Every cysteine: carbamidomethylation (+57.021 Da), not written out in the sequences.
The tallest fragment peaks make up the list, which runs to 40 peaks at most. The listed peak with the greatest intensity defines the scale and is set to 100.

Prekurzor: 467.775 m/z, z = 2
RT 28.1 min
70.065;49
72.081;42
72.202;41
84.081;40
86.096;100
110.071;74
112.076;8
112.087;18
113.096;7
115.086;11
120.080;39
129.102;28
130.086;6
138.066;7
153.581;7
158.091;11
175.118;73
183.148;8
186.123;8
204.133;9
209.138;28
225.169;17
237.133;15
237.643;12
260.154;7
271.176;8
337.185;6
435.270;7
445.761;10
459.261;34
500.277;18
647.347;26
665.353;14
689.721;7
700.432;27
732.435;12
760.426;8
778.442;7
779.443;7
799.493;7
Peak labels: y1 = 175.118; y3 = 435.270; y5 = 665.353; y6 = 778.442; b4 = 500.277; b5 = 647.347; b6 = 760.426; y1-17 = 158.091; y2-17 = 271.176; a6 = 732.435; precursor-17^2 = 459.261; L/I immonium = 86.096; R-17 immonium = 112.087; F immonium = 120.080; y6 isotope = 779.443
Possible identities:
- RITEFIR	0.99
Calculated monoisotopic mass: 933.5396 Da
Backbone bonds with an ion: 5 of 6
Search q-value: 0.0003
Taxon: Nitrospira moscoviensis
Neutral mass: 933.535 Da

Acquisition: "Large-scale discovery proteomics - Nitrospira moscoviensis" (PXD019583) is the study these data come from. The sample was prepared from Nitrospira moscoviensis. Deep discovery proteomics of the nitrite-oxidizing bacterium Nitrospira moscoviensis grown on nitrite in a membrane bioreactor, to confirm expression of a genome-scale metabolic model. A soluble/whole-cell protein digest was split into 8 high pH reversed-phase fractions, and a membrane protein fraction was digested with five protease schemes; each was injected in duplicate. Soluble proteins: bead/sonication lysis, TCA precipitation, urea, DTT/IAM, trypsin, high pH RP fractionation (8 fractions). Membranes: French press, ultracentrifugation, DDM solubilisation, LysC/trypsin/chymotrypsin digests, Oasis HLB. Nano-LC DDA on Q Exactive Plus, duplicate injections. Recorded for this sample: run type: fraction series; strain: M-1; genome: NZ_CP011801.1; material: cells; medium: NOB mineral salts medium with nitrite; setting: membrane bioreactor, steady state; extract: soluble protein fraction, high pH reversed-phase fractionated; fraction: high pH fraction 5. Protease used: trypsin.